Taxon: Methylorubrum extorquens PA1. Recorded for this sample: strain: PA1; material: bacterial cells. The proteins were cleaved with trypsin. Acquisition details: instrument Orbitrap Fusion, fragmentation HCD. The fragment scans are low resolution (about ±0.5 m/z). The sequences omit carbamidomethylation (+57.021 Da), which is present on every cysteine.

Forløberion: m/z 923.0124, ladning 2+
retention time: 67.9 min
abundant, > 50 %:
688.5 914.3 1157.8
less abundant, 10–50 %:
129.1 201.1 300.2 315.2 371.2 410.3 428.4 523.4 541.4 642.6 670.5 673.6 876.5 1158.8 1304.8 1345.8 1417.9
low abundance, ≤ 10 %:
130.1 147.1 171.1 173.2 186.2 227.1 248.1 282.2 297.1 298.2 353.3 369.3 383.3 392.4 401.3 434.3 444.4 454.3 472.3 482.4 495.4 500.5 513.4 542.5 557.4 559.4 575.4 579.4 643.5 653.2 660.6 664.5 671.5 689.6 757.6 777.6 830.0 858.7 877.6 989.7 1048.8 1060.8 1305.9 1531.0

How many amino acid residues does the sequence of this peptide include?
Length: 17 residues.

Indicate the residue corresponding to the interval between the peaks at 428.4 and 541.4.
The distance between the peaks is 113.0, which fits the residue mass of leucine or isoleucine (L/I), 113.1.

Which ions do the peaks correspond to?
147.1 -> y1+ +K, 248.1 -> y2+ +T, 434.3 -> y4+ +SV, 876.5 -> y8+, 989.7 -> y9+ +I, 495.4 -> y9++, 1060.8 -> y10+ +A, 1157.8 -> y11+ +P, 579.4 -> y11++, 1304.8 -> y12+ +F, 653.2 -> y12++, 1417.9 -> y13+ +L, 1531.0 -> y14+ +L, 315.2 -> b3+ +EGK, 428.4 -> b4+ +L, 541.4 -> b5+ +L, 688.5 -> b6+ +F, 129.1 -> y1-H2O+, 297.1 -> b3-H2O+, 410.3 -> b4-H2O+, 523.4 -> b5-H2O+, 670.5 -> b6-H2O+, 513.4 -> a5+, 660.6 -> a6+, 757.6 -> a7+, 914.3 -> precursor-H2O++, 542.5 -> b5+ isotope, 689.6 -> b6+ isotope, 877.6 -> y8+ isotope, 1158.8 -> y11+ isotope, 1305.9 -> y12+ isotope

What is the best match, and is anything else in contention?
EGKLLFPAINVNDSVTK, 99%

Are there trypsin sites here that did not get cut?
No cut occurred after K3, so the count is 1.

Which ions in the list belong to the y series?
y1, y2, y4, y8, y9, y10, y11, y12, y13 and y14.

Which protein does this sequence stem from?
Adenosylhomocysteinase (ahcY, A9VYP7), residues 208 to 224.

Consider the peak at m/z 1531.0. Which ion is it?
m/z: 1531.0 | Ion: y14+ | Description: the last 14 residues (LLFPAINVNDSVTK), charge 1+